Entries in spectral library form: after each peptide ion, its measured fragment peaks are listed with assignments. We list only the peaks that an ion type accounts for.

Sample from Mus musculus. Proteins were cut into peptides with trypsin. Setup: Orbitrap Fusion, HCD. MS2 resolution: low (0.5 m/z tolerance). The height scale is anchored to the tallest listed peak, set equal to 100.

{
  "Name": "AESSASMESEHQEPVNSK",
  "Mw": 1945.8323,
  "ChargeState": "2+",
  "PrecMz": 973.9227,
  "mz_array": [201.1, 234.1, 348.2, 526.3, 544.3, 545.2, 673.2, 751.7, 862.4, 873.8, 938.5, 964.7, 1283.8, 1403.6, 1404.7],
  "intensity_array": [13, 15, 17, 12, 55, 11, 10, 14, 14, 43, 29, 100, 12, 28, 17],
  "assignment": ["b2", "y2", "y3", "y5-H2O", "y5", "y5 13C", "y6", "y13(2+)", "b9-H2O", "y16(2+)", "y8", "prec-H2O(2+)", "y11", "b13", "b13 13C"]
}
Conf.: confident

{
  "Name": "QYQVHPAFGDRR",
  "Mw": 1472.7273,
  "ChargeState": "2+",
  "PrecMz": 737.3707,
  "mz_array": [175.1, 313.1, 331.2, 402.2, 420.2, 478.1, 519.3, 591.9, 639.3, 656.3, 704.4, 728.6, 729.3, 801.3, 818.4, 938.4, 955.3, 1126.4, 1127.4, 1143.5, 1144.6, 1299.7, 1300.6],
  "intensity_array": [8, 2, 17, 2, 3, 4, 2, 3, 3, 5, 16, 100, 49, 5, 4, 2, 3, 5, 3, 9, 4, 4, 3],
  "assignment": ["y1", "y2-H2O", "y2", "b3-H2O", "b3", "y8(2+)", "b4", "y10(2+)", "b5-NH3", "b5", "y6-NH3", "prec-H2O(2+)", "prec-NH3(2+)", "y7-NH3", "y7", "y8-NH3", "y8", "b10-NH3", "b10-NH3 13C", "b10", "b10 13C", "b11", "b11 13C"]
}
Conf.: confident